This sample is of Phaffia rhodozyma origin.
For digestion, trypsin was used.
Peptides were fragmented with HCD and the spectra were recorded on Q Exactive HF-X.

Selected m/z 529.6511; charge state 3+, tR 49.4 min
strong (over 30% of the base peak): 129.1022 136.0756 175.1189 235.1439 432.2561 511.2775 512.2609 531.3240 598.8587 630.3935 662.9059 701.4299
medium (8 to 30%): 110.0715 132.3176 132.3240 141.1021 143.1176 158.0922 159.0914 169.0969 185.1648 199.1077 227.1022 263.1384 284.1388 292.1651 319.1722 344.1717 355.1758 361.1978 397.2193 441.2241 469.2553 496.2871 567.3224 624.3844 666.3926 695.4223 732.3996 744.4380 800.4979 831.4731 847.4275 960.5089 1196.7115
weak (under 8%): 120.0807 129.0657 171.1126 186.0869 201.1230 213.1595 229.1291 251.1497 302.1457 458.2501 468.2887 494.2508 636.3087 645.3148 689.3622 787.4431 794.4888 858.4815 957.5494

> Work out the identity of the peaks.
175.1189 [y1 +R]; 319.1722 [y3 +SG]; 432.2561 [y4 +L]; 531.3240 [y5 +V]; 630.3935 [y6 +V]; 701.4299 [y7 +A]; 800.4979 [y8 +V]; 1196.7115 [y11 +PGK(gg)]; 598.8587 [y11++]; 662.9059 [y12++ +K]; 744.4380 [y13++ +Y]; 263.1384 [b2 +VY]; 787.4431 [b6]; 957.5494 [b8 +VA]; 158.0922 [y1-NH3]; 302.1457 [y3-NH3]; 235.1439 [a2]; 143.1176 [internal-VA-CO]; 171.1126 [internal-VA]; 185.1648 [internal-VL-CO]; 201.1230 [internal-LS]; 213.1595 [internal-VL]; 292.1651 [internal-YK]; 397.2193 [internal-PGK(gg)]; 496.2871 [internal-PGK(gg)V]; 567.3224 [internal-PGK(gg)VA]; 666.3926 [internal-PGK(gg)VAV]; 136.0756 [Y immonium]

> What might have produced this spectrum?
VYKPGK(gg)VAVVLSGR 99%